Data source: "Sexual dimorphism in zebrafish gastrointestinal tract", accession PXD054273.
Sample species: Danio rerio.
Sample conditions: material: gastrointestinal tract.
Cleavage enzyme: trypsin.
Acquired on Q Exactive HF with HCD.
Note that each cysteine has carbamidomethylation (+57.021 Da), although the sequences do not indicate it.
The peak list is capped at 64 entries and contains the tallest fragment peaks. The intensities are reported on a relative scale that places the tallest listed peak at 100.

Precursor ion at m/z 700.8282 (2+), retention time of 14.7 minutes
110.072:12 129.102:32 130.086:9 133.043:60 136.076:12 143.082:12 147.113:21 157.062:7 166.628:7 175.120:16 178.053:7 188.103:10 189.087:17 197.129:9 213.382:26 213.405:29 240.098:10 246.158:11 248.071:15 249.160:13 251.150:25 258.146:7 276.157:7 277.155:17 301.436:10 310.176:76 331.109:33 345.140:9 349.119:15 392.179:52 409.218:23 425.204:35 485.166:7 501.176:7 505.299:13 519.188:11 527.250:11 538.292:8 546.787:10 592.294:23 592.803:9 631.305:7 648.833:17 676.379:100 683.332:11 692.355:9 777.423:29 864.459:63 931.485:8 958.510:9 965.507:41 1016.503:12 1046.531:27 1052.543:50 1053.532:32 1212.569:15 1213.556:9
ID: STCSTSTPAVYAR (prob. 99%)
Calculated monoisotopic mass: 1399.6402 Da
Error: +1.2 ppm
Matched intensity: 42%
Backbone bonds with an ion: 9 of 12
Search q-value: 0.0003
Neutral mass: 1399.642 Da
Order taken from the database: S1-T2, P8-V10
Annotation:
y1: 175.120
y2: 246.158
y3: 409.218
y6: 676.379
y7: 777.423
y8: 864.459
y9: 965.507
y10: 1052.543
y11: 1212.569
b2: 189.087
b3: 349.119
b3-H2O: 331.109
b5-H2O: 519.188
Imm-C(cam): 133.043
Imm-Y: 136.076